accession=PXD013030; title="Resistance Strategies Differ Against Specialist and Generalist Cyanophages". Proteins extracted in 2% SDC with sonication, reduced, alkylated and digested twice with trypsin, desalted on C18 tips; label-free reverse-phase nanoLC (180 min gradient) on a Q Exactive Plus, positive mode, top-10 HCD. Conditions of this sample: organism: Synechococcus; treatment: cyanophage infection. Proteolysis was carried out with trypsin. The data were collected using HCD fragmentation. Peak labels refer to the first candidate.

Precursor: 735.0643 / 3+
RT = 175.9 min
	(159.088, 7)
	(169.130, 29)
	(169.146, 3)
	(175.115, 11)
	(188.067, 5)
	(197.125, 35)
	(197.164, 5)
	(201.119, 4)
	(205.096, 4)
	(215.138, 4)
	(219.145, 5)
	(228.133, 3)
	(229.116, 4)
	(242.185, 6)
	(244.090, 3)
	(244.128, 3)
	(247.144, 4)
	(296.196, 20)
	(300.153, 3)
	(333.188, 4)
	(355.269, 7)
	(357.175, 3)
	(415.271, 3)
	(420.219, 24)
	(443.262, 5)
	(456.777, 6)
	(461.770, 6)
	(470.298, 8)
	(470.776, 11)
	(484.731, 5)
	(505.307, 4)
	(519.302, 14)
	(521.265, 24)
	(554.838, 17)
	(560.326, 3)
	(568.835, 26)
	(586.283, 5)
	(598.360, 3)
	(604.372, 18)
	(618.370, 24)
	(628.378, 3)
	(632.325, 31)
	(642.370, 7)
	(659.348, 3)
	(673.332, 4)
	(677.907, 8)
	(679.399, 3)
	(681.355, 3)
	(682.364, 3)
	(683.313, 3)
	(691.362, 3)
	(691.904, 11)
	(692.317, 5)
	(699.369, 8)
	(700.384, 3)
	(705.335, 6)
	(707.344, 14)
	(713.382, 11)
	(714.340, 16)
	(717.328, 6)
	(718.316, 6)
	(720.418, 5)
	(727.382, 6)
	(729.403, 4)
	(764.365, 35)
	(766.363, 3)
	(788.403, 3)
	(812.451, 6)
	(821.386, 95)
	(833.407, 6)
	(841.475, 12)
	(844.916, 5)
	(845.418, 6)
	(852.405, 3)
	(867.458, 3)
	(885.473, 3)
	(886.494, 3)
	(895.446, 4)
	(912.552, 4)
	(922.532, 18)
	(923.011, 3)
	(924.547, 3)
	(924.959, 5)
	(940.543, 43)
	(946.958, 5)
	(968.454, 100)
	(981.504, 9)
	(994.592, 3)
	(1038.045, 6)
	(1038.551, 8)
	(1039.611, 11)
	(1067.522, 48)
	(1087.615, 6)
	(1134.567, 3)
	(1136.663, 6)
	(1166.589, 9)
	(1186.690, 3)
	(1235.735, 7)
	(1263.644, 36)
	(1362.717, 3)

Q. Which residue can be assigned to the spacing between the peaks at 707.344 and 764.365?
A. Gap 57.021: glycine (G), residue mass 57.021.

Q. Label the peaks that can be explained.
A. y3 = 333.188, y4 = 420.219, y5 = 521.265, y6 = 707.344, y7 = 764.365, y8 = 821.386, y9 = 968.454, y9^2 = 484.731, y10 = 1067.522, y11 = 1166.589, y12 = 1263.644, y12^2 = 632.325, y13 = 1362.717, y16^2 = 867.458, y17^2 = 924.959, y18^2 = 981.504, y19^2 = 1038.045, b2 = 242.185, b3 = 355.269, b4 = 470.298, b5 = 598.360, b6 = 713.382, b7 = 841.475, b8 = 940.543, b8^2 = 470.776, b9^2 = 519.302, b10 = 1136.663, b10^2 = 568.835, b11 = 1235.735, b11^2 = 618.370, b12^2 = 691.904, b13^2 = 720.418, b8-18 = 922.532, b8-18^2 = 461.770, b10-17^2 = 560.326, a8 = 912.552, internal-FG = 205.096, internal-ID = 229.116, internal-DQ = 244.090, internal-DK = 244.128, internal-VF = 247.144, internal-VPV = 296.196, internal-IDQ = 357.175, internal-PVVF = 443.262, y19^2+i = 1038.551

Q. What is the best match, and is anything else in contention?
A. KLIDQDKVPVVFGGWTSASR (confidence 99%)